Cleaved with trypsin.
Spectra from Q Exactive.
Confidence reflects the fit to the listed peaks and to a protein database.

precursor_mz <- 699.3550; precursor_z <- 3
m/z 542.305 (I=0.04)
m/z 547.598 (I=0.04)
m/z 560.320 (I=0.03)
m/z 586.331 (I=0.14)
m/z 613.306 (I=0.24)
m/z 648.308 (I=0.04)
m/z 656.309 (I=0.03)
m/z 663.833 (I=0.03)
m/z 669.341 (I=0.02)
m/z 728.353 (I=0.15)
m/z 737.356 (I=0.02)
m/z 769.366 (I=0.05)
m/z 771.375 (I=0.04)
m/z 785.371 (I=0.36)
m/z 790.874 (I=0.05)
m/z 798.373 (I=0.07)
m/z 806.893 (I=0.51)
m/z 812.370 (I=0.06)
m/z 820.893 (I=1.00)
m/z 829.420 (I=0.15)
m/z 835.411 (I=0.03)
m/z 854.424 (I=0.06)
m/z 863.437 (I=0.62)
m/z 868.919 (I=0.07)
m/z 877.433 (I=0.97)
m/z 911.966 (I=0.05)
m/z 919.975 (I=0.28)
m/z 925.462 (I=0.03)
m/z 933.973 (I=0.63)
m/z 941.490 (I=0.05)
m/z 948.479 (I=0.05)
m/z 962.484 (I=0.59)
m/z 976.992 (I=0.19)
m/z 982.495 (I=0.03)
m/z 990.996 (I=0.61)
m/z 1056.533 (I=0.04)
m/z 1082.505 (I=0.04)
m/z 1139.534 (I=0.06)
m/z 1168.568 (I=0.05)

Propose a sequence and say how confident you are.
  RFSYALSREDTENAILGGP: 0.99

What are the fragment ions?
{"820.893": "b14^2+", "877.433": "b15^2+", "933.973": "b16^2+", "990.996": "b18^2+", "962.484": "b17^2+", "785.371": "b13^2+", "613.306": "b10^2+", "728.353": "b12^2+", "868.919": "b15-NH3^2+", "812.370": "b14-NH3^2+", "854.424": "y9-NH3", "925.462": "b16-NH3^2+", "982.495": "b18-NH3^2+", "663.833": "b11^2+"}

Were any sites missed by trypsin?
The count is 2, after R1 and R8.

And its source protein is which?
At5g52960 (MNB8.2, Q9LVV6), residues 152 to 170.

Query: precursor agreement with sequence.
With a calculated m/z of 699.3518, the error comes to +4.6 ppm.

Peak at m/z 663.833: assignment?
The identity of the m/z 663.833 peak is b11^2+: the first 11 residues (RFSYALSREDT), charge 2+.